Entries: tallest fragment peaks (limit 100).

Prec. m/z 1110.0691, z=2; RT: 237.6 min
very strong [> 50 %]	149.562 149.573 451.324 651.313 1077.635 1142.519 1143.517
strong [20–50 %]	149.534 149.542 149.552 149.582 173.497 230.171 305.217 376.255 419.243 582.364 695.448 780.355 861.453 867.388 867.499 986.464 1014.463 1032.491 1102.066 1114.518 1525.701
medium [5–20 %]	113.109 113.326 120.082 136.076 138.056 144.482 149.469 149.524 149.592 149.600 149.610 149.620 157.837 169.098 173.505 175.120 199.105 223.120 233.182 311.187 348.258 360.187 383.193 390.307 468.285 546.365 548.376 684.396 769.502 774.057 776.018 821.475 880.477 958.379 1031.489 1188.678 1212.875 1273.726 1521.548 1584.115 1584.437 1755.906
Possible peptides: {"(+304.21)-AC(+57.02)DESFQPLGDIMK(+304.21)": "very strong"}
Modified residues: a TMTpro tag on the N-terminus, carbamidomethylation on C2 and a TMTpro tag on K14
Chemical formula: C84[13C]14H157N19[15N]4O30S2
Calculated mass: 2218.1259 Da
Bond coverage: 10 of 13
Source protein: GRB10-interacting GYF protein 2 (Gigyf2, Q6Y7W8)
Residues: 573-586
Fragment matches:
| m/z | ion |
|---|---|
| 120.082 | imm. F |
| 305.217 | tag ion |
| 348.258 | a1 |
| 376.255 | b1 |
| 383.193 | int. PLGD |
| 451.324 | y1 |
| 582.364 | y2 |
| 651.313 | b3 |
| 695.448 | y3 |
| 780.355 | b4 |
| 867.388 | b5 |
| 867.499 | y5 |
| 986.464 | a6 |
| 1014.463 | b6 |
| 1077.635 | y7 |
| 1114.518 | a7 |
| 1142.519 | b7 |
| 1143.517 | b7 isotope |
| 1188.678 | y8-NH3 |

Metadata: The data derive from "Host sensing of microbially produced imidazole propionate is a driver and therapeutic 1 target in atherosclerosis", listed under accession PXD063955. The sample was sourced from Mus musculus. The peptides come from proteins digested with trypsin. Tandem mass spectra were obtained on Orbitrap Fusion by means of HCD fragmentation.